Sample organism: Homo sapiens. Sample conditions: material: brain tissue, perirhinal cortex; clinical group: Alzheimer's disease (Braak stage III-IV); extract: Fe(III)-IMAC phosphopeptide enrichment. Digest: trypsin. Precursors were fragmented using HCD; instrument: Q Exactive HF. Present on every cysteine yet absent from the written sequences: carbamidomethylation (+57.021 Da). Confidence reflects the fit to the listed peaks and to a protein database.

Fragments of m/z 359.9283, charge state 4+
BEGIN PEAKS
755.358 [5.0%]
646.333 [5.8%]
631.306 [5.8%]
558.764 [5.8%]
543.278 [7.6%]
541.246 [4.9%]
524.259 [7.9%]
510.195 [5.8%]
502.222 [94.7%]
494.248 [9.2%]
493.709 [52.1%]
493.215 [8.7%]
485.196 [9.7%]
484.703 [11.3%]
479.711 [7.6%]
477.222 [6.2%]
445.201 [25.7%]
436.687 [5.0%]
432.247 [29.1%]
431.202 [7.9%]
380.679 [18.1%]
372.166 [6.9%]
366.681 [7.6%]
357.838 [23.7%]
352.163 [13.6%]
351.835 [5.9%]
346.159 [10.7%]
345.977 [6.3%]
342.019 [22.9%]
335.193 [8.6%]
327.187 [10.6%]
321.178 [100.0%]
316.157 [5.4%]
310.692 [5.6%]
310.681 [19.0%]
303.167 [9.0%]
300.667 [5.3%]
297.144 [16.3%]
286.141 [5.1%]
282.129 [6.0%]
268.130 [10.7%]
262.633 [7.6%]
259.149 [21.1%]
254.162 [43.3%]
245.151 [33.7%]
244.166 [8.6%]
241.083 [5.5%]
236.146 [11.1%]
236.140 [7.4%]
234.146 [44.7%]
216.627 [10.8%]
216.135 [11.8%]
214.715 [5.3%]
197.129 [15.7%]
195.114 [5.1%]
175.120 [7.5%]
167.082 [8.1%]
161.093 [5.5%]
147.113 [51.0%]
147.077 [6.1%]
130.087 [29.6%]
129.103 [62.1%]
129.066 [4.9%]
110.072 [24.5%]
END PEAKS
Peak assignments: Imm-H (110.072), y1-18 (129.103), y1-17 (130.087), y1 (147.113), y3^2+ (161.093), y2-18 (216.135), y2 (234.146), y3-18 (303.167), b5^2+ (316.157), y3 (321.178), b6-17^2+ (372.166), b6^2+ (380.679), b7-17^2+ (436.687), b7^2+ (445.201), b4-17 (477.222), b8-18^2+ (493.215), b8-17^2+ (493.709), b4 (494.248), b8^2+ (502.222), internal HEEN (510.195), b9^2+ (558.764), b5 (631.306)
Rank 1: KNNHHEENISSK
Match confidence: 99%
Chemical formula: C58H93N21O22
Error: +2.6 ppm
Bonds covered: 8 of 11
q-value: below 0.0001
Protein's organism: Homo sapiens